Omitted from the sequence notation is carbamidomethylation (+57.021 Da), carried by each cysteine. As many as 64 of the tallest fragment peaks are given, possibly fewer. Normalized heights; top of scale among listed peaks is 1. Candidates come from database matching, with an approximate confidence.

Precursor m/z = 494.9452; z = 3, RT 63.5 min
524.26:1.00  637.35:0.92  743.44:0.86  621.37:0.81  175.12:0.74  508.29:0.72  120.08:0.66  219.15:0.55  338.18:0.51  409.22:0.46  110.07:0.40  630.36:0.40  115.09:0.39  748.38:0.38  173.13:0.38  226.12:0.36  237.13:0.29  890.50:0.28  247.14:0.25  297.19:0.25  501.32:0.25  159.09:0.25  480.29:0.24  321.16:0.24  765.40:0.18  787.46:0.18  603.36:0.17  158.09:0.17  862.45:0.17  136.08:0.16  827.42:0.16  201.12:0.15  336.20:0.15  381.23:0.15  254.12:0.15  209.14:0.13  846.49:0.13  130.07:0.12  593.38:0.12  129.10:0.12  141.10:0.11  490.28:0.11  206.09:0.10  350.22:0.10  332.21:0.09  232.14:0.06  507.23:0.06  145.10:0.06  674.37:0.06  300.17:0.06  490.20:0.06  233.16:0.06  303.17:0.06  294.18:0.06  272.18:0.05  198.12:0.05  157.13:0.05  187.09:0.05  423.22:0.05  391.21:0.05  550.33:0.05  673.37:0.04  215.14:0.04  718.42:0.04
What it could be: {"ATVHVLPQLWYR": "99%"}
Molecular formula: C71H107N19O16
Calculated mass: 1481.8143 Da
Mass error: -0.4 ppm
Matched intensity: 65%
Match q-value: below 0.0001
Order taken from the database: A1-H4
Ion assignments:
524.26 y3
637.35 y4
621.37 b6
175.12 y1
508.29 b5
338.18 y2
409.22 b4
110.07 Imm-H
748.38 y5-NH3
173.13 internal TV-CO
226.12 internal PQ
237.13 internal VH
159.09 Imm-W
480.29 a5
321.16 y2-NH3
765.40 y5
603.36 b6-H2O
158.09 y1-NH3
862.45 y6
136.08 Imm-Y
201.12 internal TV
336.20 internal VHV
381.23 a4
254.12 y3-NH3++
209.14 internal VH-CO
846.49 b8
593.38 a6
490.28 b5-H2O
350.22 internal HVL
507.23 y3-NH3
145.10 a2
300.17 internal LW
272.18 internal LW-CO
198.12 internal PQ-CO
423.22 y6-NH3++
391.21 b4-H2O
718.42 b7
Probable second peptide in the scan: VFLENVIR, 2+, precursor 495.29. Ions: b2 247.14, y4 501.32, y5 630.36, y6 743.44, y7 890.50

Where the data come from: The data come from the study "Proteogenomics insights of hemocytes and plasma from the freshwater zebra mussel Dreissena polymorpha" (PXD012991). Derived from Dreissena polymorpha. Peptides were produced with trypsin as the protease. Acquisition instrument: Q Exactive.